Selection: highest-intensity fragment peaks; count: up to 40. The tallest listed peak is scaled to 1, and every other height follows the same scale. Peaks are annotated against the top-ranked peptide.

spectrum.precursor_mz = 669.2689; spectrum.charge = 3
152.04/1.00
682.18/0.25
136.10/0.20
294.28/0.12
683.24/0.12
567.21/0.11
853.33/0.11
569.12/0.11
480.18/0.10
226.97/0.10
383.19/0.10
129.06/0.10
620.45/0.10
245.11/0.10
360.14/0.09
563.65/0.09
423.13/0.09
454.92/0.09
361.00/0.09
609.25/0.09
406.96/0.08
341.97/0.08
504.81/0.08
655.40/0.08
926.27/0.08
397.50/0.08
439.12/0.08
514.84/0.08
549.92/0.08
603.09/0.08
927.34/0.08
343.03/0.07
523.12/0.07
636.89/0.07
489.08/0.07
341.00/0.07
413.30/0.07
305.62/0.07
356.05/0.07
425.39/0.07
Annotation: nothing assigned
Sequences that fit: no reliable match
Precursor neutral mass: 2004.785 Da

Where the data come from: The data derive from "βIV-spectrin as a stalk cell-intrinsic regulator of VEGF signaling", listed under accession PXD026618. Source organism: Mus musculus. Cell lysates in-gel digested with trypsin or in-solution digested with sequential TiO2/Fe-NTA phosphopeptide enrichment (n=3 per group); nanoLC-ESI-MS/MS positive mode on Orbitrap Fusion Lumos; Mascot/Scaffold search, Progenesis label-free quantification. The mass spectrometer used for acquisition was Orbitrap Fusion Lumos. Low-resolution MS/MS; allow 0.5 m/z on fragment masses.